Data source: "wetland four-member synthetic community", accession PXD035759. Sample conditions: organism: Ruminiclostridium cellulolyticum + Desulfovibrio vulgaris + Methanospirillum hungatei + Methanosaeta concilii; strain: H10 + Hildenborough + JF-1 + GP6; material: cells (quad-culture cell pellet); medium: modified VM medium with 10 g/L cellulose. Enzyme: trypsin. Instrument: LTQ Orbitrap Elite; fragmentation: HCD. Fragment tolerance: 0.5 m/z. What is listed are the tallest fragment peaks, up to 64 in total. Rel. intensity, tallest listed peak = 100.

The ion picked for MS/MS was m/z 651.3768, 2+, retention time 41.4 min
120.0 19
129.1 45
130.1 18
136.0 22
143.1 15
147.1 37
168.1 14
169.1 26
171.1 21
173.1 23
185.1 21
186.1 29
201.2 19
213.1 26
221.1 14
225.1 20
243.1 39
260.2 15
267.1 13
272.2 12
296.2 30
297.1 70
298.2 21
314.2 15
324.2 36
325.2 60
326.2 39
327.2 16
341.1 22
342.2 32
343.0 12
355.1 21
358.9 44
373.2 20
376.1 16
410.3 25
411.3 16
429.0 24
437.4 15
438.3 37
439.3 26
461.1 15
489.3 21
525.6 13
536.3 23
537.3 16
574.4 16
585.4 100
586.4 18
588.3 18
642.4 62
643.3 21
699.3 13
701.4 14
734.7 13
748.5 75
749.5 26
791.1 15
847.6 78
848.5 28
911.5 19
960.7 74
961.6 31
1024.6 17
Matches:
1. QGGVIVYPDLIK: almost certain
Mods: none; Formula: C61H100N14O17; Share of listed intensity explained: 57%; Bonds covered: 9 of 11; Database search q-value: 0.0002; From protein: Germination protein YpeB (Ccel_0036, B8I3U7); Residues the ladder does not order: Q1-G2, P8-D9
Fragment annotation: 585.4 is y5+, 847.6 is y7+, 748.5 is y6+, 960.7 is y8+, 642.4 is prec-H2O++, 325.2 is b4-NH3+, 129.1 is y1-H2O+, 243.1 is b3+, 438.3 is b5-NH3+, 147.1 is y1+, 324.2 is b4-H2O+, 342.2 is b4+, 961.6 is y8+ isotope, 186.1 is b2+, 848.5 is y7+ isotope, 169.1 is b2-NH3+, 749.5 is y6+ isotope, 536.3 is b6-H2O+, 136.0 is immonium Y, 225.1 is b3-H2O+, 373.2 is y3+, 911.5 is b9-H2O+, 586.4 is y5+ isotope, 1024.6 is b10-H2O+, 260.2 is y2+, 314.2 is a4+, 168.1 is b2-H2O+, 699.3 is b7-H2O+